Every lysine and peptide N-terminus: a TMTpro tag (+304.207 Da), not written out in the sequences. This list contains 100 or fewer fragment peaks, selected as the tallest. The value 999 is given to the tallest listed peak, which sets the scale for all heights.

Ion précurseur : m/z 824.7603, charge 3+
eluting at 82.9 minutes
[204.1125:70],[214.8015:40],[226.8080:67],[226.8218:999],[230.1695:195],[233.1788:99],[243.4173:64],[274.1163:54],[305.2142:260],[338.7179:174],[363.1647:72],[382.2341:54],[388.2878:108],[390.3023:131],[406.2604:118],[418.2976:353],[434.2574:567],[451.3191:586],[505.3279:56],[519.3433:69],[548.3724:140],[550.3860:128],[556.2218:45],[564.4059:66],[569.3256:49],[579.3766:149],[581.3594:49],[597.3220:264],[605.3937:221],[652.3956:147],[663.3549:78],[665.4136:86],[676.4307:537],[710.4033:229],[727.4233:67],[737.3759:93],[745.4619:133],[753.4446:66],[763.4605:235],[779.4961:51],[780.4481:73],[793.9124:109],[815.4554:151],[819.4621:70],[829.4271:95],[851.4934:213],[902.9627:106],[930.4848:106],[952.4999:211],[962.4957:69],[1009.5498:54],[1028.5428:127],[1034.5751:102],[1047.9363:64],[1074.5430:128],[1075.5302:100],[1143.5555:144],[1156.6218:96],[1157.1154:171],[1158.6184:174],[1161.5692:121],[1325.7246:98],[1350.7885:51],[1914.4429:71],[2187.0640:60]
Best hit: ISFYDGSSWQSFSPQK
Certainty: 0.99
Molecular formula: C102[13C]14H168N22[15N]4O33
Calculated monoisotopic mass: 2471.2618 Da
Error: -1.1 ppm
Cleavages seen: 11 of 15
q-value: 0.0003
Source protein: Cell wall surface anchor family protein (Bd2740, Q6MJN2)
Protein positions: 125-140
Ions assigned: 451.3191 -> y1 | 579.3766 -> y2 | 676.4307 -> y3 | 338.7179 -> y3 2+ | 763.4605 -> y4 | 382.2341 -> y4 2+ | 418.2976 -> b1 | 505.3279 -> b2 | 652.3956 -> b3 | 815.4554 -> b4 | 930.4848 -> b5 | 1074.5430 -> b7 | 1161.5692 -> b8 | 1143.5555 -> b8-H2O | 390.3023 -> a1 | 363.1647 -> int. QSF | 305.2142 -> tag ion

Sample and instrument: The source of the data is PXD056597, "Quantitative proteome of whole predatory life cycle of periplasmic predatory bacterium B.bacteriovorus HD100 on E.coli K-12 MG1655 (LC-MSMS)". Biological source: Bdellovibrio bacteriovorus HD100. Sample details: strain: HD100 and K-12 MG1655; material: cell pellet; genotype: wild type; medium: Ca/HEPES buffer. Proteins were digested with trypsin. Instrument for these spectra: Orbitrap Fusion Lumos.